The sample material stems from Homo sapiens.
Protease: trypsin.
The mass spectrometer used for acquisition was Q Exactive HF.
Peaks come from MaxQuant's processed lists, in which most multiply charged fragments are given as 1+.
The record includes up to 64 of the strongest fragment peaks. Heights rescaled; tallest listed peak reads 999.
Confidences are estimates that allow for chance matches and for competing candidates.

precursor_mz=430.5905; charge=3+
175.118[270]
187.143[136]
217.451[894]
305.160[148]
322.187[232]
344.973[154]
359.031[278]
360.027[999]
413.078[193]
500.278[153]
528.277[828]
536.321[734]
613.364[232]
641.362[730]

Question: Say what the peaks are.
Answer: y1+ +R at 175.118, y2+ +F at 322.187, y4+ +TI at 536.321, b4+ at 528.277, b5+ +L at 641.362, y2-NH3+ at 305.160, a4+ at 500.278, a5+ at 613.364

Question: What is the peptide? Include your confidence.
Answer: RLEELITIFR
Assignment confidence: 99%

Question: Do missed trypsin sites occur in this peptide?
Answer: 1, C-terminal to R1.

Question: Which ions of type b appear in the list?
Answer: b4 and b5.